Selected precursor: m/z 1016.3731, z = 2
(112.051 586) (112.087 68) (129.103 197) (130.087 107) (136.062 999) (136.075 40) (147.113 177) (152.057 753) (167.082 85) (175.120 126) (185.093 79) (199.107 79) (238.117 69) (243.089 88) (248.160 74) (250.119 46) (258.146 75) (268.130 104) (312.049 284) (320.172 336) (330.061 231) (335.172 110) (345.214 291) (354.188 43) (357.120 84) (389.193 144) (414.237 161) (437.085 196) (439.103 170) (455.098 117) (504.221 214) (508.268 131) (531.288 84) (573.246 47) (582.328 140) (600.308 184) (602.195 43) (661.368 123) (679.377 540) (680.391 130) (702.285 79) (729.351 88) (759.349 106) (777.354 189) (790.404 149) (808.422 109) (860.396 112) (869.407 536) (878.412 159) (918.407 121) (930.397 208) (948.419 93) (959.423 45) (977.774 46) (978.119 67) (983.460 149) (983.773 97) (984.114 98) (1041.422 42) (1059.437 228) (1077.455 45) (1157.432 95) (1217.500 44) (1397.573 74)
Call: RYS(ph)DS(ph)EIDEPPAS(ph)PTK (0.98)
Elemental formula: C76H121N20O39P3 | Monoisotopic mass: 2030.7313 Da | Error: +0.2 ppm | Intensity explained: 29%
Peaks accounted for: 147.113 -> y1, 248.160 -> y2, 345.214 -> y3, 777.354 -> y7, 320.172 -> b2, 602.195 -> b4, 129.103 -> y1-H2O, 130.087 -> y1-NH3, 414.237 -> y4-H3PO4, 582.328 -> y6-H3PO4, 679.377 -> y7-H3PO4, 759.349 -> y7-H2O, 808.422 -> y8-H3PO4, 389.193 -> b3-H3PO4, 504.221 -> b4-H3PO4, 112.087 -> imm. R-NH3, 136.075 -> imm. Y, 680.391 -> y7-H3PO4 M+1

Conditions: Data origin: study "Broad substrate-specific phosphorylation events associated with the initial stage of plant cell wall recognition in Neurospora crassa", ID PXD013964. The sample derives from Neurospora crassa. Recorded for this sample: strain: FGSC 2489; genotype: wild type; medium: Vogel's salts, pre-grown on 2% sucrose; treatment: D-galacturonic acid + L-rhamnose; dose: 1 mM each; time: 2 minute; extract: IMAC phosphopeptide enrichment. Instrument used: Q Exactive.